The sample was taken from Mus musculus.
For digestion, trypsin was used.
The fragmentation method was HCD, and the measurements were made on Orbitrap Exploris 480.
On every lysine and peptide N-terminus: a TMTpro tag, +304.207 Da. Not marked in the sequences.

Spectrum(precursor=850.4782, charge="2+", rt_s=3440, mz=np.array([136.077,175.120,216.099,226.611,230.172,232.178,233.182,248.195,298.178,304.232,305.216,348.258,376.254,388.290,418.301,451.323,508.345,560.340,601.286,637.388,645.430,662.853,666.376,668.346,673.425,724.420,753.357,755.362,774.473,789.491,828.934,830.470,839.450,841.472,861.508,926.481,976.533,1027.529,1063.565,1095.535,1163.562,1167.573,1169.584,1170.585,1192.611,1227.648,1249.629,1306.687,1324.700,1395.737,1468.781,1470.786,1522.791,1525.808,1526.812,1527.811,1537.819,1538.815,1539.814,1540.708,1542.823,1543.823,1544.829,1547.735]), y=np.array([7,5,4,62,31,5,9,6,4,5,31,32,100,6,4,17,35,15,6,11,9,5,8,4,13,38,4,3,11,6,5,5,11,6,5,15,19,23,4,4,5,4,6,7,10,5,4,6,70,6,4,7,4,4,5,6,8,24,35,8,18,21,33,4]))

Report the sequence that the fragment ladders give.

From precursor m/z 850.4782 and charge 2+, the neutral mass comes to 1698.942 Da.

Series: y; read from: C-terminus; start: water plus a proton (19.018):
y1 451.323: +432.305 = K(+304.21)
y2 508.345: +57.022 = G
y3 637.388: +129.043 = E
y4 724.420: +87.032 = S
y5 839.450: +115.030 = D
y6 926.481: +87.031 = S
y7 1027.529: +101.048 = T
y9 1227.648: +200.119 = a gap, perhaps L/I + S, or T + V
y10 1324.700: +97.052 = P
The gap from the last y ion to the whole peptide (MH+) is 375.25, which corresponds to A with the terminal +304.21

b series, N-terminal residue first, counted from a proton (1.007):
b1 376.254: +375.247 = A with the terminal +304.21
b3 560.340: +184.086 = a gap, perhaps P + S
b4 673.425: +113.085 = L/I
b5 774.473: +101.048 = T
b6 861.508: +87.035 = S
b7 976.533: +115.025 = D
b8 1063.565: +87.032 = S
b9 1192.611: +129.046 = E
b10 1249.629: +57.018 = G
MH+ less water exceeds the last b ion by 432.31, corresponding to K(+304.21)

Across the two ladders, b 560.340 to the complement of y 1227.648: 87.03 = S

The assignment is APSLTSDSEGK, and calculation gives its mass as 1698.929 Da. These steps cannot tell L from I.

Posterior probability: 99%
Assigned peaks:
298.178,int PSL
305.216,intact tag
348.258,a1
376.254,b1
451.323,y1
508.345,y2
560.340,b3
601.286,int PSLTSD
637.388,y3
645.430,a4
662.853,y10++
673.425,b4
724.420,y4
774.473,b5
839.450,y5
841.472,parent-H2O++
861.508,b6
926.481,y6
976.533,b7
1027.529,y7
1063.565,b8
1192.611,b9
1227.648,y9
1249.629,b10
1306.687,y10-H2O
1324.700,y10